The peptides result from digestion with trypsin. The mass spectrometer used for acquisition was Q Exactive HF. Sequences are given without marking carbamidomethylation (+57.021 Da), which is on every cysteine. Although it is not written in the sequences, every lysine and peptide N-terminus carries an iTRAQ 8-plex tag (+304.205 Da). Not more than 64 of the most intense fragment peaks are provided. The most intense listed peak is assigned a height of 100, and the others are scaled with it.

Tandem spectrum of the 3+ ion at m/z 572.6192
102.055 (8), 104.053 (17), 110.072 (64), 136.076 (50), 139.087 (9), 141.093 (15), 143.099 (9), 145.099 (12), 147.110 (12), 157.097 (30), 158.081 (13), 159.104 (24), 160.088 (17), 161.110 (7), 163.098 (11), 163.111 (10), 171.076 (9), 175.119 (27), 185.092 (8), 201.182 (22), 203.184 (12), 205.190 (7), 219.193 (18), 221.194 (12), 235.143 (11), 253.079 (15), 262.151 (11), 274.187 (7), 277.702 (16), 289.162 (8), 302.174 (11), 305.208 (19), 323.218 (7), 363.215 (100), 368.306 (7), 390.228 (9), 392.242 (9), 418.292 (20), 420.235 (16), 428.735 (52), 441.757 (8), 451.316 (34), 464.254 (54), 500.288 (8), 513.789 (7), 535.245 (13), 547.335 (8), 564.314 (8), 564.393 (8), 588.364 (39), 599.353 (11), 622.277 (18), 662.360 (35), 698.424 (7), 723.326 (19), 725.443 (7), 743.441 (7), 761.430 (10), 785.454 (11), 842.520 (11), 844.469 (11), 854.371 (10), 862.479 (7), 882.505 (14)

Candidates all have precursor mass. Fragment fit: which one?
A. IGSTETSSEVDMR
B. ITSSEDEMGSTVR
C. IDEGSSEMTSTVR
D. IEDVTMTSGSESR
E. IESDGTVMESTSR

Selected: D, IEDVTMTSGSESR. In terms of matched b and y ions, the counts are 2 for A, 3 for B, 4 for C, 11 for D and 4 for E.

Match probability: 99%
Marked peaks: 102.055 [imm E], 104.053 [imm M], 175.119 [y1], 262.151 [y2], 418.292 [b1], 535.245 [y5], 547.335 [b2], 622.277 [y6], 662.360 [b3], 723.326 [y7], 761.430 [b4], 844.469 [b5-H2O], 854.371 [y8], 862.479 [b5]